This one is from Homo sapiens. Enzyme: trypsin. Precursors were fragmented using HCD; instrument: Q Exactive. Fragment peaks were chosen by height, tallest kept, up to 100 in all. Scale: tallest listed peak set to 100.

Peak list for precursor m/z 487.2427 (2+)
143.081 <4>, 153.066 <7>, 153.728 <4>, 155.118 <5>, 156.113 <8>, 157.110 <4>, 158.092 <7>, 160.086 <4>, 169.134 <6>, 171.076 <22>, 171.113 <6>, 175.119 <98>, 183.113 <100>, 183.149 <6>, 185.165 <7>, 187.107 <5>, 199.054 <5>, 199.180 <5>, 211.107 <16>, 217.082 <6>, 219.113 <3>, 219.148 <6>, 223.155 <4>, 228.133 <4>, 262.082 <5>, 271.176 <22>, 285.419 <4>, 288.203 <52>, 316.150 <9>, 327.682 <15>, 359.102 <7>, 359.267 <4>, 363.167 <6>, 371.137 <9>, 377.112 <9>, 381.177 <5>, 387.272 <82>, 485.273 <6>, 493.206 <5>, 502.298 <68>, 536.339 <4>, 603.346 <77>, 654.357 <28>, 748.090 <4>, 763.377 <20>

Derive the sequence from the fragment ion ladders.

The neutral mass is 972.471 Da for the 2+ precursor at m/z 487.2427.

The y series goes from the C-terminus, and its starting value is water plus a proton (19.018):
y1 175.119: +156.101 = R
y2 288.203: +113.084 = L/I
y3 387.272: +99.069 = V
y4 502.298: +115.026 = D
y5 603.346: +101.048 = T
y6 763.377: +160.031 = C(+57.02)
Between the last y ion and the whole peptide (MH+): 210.10 = a gap, not read here

b-ion series, N-terminus onward, starting at 1.007 (a proton):
b? 211.107: +210.100 = a gap, not read here
b? 371.137: +160.030 = C(+57.02)

What the steps support is (210.100 Da)C(cam)TDVLR; they leave the rest open. I and L are not distinguished.

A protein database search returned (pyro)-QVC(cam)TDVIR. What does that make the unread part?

Gap 210.100 -> (pyro)-QV (210.100)
The whole peptide comes to 972.470 Da, against 972.471 measured.

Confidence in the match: 99%
Peaks accounted for:
157.11  y1-H2O+
158.09  y1-NH3+
175.12  y1+
183.11  a2+
211.11  b2+
217.08  internal TD
271.18  y2-NH3+
288.20  y2+
316.15  internal TDV
359.10  internal C(cam)TD-H2O
371.14  b3+
377.11  internal C(cam)TD
387.27  y3+
485.27  y4-NH3+
502.30  y4+
603.35  y5+
763.38  y6+